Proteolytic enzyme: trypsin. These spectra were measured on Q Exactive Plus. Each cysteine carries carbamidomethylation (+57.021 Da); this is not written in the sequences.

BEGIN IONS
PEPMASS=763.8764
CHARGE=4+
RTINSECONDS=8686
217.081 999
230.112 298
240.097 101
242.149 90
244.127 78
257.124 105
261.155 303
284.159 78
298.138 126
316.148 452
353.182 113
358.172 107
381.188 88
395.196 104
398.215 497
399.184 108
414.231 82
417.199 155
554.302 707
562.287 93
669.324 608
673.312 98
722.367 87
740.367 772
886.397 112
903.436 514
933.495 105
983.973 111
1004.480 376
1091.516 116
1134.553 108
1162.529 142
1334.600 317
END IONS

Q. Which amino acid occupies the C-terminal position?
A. K, lysine.

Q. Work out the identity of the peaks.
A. 217.081: b2+, 230.112: internal TQ, 242.149: internal QL, 244.127: y2-NH3+, 257.124: internal QQ, 261.155: y2+, 298.138: b3-H2O+, 316.148: b3+, 358.172: internal TQQ, 381.188: y3-NH3+, 398.215: y3+, 399.184: b4-H2O+, 414.231: internal DKLG, 417.199: b4+, 554.302: y5+, 669.324: y6+, 673.312: b6+, 722.367: y7-H2O+, 740.367: y7+, 886.397: y8-NH3+, 903.436: y8+, 1004.480: y9+, 1091.516: y10+, 1162.529: y11+, 1334.600: y13+

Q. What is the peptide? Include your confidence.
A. TDVTQQLSTLFQDKLGDASTYADGVHNK
Reliability: secure, 99%